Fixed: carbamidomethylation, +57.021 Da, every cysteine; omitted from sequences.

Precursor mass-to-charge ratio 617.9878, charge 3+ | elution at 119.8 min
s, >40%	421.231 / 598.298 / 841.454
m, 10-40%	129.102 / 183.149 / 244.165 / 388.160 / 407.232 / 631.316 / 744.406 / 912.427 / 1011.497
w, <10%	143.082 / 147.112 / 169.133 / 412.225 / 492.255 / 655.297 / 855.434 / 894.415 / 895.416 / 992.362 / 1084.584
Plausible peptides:
1. AANNFHLSGVPLSHYPK (confidence 0.99)
Modified residues: none | Molecular formula: C85H126N24O23 | Bond coverage: 10 of 16 | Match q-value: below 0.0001 | Organism: Pseudomonas putida
Peak identities: 129.102 (y1-H2O), 143.082 (b2), 147.112 (y1), 244.165 (y2), 388.160 (SHY internal), 407.232 (y3), 412.225 (y7-H2O++), 421.231 (y7++), 598.298 (PLSHY internal), 631.316 (y5), 655.297 (b6), 744.406 (y6), 841.454 (y7), 855.434 (y15++), 894.415 (b9-H2O), 895.416 (b9-NH3), 912.427 (b9), 1011.497 (b10), 1084.584 (y10)

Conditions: The sample is from Pseudomonas putida KT2440. Experimental condition: strain: PaW85 (KT2440 isogenic); material: whole cells; genotype: truA deletion; medium: M9 glucose + casamino acids; time: mid-log phase. The proteins underwent trypsin digestion. Instrument | LTQ Orbitrap XL.